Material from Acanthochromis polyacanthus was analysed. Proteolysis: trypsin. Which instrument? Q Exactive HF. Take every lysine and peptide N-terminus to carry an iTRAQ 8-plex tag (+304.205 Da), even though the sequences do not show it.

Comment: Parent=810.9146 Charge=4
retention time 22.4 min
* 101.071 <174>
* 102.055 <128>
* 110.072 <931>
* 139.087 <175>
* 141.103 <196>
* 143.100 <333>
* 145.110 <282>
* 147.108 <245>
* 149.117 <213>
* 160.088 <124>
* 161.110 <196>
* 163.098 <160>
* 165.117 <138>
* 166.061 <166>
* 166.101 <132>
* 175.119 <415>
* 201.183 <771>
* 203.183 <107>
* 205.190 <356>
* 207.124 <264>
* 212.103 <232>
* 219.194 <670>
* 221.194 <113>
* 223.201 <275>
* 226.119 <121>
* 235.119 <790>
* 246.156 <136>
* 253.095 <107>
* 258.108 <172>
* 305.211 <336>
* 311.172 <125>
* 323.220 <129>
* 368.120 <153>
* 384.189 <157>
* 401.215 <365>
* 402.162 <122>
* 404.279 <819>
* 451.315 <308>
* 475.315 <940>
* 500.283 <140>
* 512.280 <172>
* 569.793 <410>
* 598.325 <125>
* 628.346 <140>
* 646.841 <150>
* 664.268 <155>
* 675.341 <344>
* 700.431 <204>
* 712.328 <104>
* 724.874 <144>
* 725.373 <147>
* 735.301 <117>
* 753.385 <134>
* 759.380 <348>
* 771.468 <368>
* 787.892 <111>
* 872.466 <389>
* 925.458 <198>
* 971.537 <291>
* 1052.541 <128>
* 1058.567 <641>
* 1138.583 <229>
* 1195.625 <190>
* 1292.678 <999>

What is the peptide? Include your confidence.
VAPQAHDDPNVGSQEVPHSVIMQVPER
Conf.: 0.99

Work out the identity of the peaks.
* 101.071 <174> [imm Q]
* 102.055 <128> [imm E]
* 110.072 <931> [imm H]
* 139.087 <175> [none]
* 141.103 <196> [none]
* 143.100 <333> [none]
* 145.110 <282> [none]
* 147.108 <245> [none]
* 149.117 <213> [none]
* 160.088 <124> [none]
* 161.110 <196> [none]
* 163.098 <160> [none]
* 165.117 <138> [none]
* 166.061 <166> [none]
* 166.101 <132> [none]
* 175.119 <415> [y1]
* 201.183 <771> [none]
* 203.183 <107> [none]
* 205.190 <356> [none]
* 207.124 <264> [internal PH-CO]
* 212.103 <232> [internal PN]
* 219.194 <670> [none]
* 221.194 <113> [none]
* 223.201 <275> [none]
* 226.119 <121> [internal PQ]
* 235.119 <790> [internal PH]
* 246.156 <136> [none]
* 253.095 <107> [internal HD]
* 258.108 <172> [internal QE]
* 305.211 <336> [tag ion]
* 311.172 <125> [internal PNV]
* 323.220 <129> [none]
* 368.120 <153> [internal HDD]
* 384.189 <157> [y3-NH3]
* 401.215 <365> [y3]
* 402.162 <122> [internal GSQE]
* 404.279 <819> [b1]
* 451.315 <308> [none]
* 475.315 <940> [b2]
* 500.283 <140> [y4]
* 512.280 <172> [b7^2]
* 569.793 <410> [b8^2]
* 598.325 <125> [none]
* 628.346 <140> [y5]
* 646.841 <150> [y11^2]
* 664.268 <155> [internal PQAHDD]
* 675.341 <344> [b10^2]
* 700.431 <204> [b4]
* 712.328 <104> [none]
* 724.874 <144> [b11^2]
* 725.373 <147> [b11^2+i]
* 735.301 <117> [none]
* 753.385 <134> [b12^2]
* 759.380 <348> [y6]
* 771.468 <368> [b5]
* 787.892 <111> [b13-H2O^2]
* 872.466 <389> [y7]
* 925.458 <198> [b15^2]
* 971.537 <291> [y8]
* 1052.541 <128> [none]
* 1058.567 <641> [y9]
* 1138.583 <229> [b8]
* 1195.625 <190> [y10]
* 1292.678 <999> [y11]